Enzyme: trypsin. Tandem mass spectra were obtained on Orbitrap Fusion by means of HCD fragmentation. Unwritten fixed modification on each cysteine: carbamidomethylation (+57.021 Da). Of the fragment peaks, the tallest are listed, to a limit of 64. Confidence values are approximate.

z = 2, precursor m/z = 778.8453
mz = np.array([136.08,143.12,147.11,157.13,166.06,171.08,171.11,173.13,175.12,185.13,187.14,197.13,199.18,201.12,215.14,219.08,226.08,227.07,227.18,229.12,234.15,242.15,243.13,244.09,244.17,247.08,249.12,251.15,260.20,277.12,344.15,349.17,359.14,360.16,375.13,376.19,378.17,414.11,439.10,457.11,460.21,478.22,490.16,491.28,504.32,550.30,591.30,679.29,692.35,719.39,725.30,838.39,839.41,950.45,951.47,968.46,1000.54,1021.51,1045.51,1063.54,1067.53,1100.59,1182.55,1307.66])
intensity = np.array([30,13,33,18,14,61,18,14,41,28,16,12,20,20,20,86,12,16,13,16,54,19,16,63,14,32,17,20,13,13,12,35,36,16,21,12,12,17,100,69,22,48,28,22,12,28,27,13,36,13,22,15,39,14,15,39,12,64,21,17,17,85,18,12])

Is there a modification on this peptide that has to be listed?
No modification to report.

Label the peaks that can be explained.
y(1) = 147.11; a(2) = 219.08; y(2) = 234.15; b(2) = 247.08; int. DVE = 344.15; y(3) = 349.17; int. EFT-18 = 360.16; b(3) = 375.13; int. VEF = 376.19; int. EFT = 378.17; y(4)-18 = 460.21; y(4) = 478.22; b(4) = 490.16; y(5) = 591.30; y(6) = 692.35; y(7) = 839.41; y(8)-18 = 950.45; y(8) = 968.46; y(9) = 1067.53; y(10) = 1182.55

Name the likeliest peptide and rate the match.
DMQDVEFTIEDSK
Conf.: 99%